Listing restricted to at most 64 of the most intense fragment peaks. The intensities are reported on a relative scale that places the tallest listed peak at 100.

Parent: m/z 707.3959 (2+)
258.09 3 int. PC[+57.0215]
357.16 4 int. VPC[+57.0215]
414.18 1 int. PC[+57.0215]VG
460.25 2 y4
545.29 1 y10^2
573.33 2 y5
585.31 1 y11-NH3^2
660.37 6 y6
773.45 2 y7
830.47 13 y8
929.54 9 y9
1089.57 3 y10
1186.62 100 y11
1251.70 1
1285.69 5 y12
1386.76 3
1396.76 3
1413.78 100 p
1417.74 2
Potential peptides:
#1 KVPC[+57.0215]VGLSIGVER	99%
Modified residues: carbamidomethylation on C4
Molecular formula: C61H108N18O18S
Precursor mass error: -2.6 ppm
Protein: Histidine--tRNA ligase, cytoplasmic (Hars1, Q61035)
Protein's organism: Mus musculus
Measured neutral mass: 1412.777 Da
Residues the ladder does not order: G10-R13

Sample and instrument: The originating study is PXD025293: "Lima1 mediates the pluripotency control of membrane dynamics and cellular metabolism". Organism of origin: Mus musculus. Sample conditions: treatment: proximity-dependent biotinylation of Lima1 interactors; extract: anti-biotin antibody enrichment of biotinylated peptides. The digest was prepared with trypsin. The spectra were recorded on timsTOF Pro. Charge deconvolution was applied to those fragments whose charge was readable.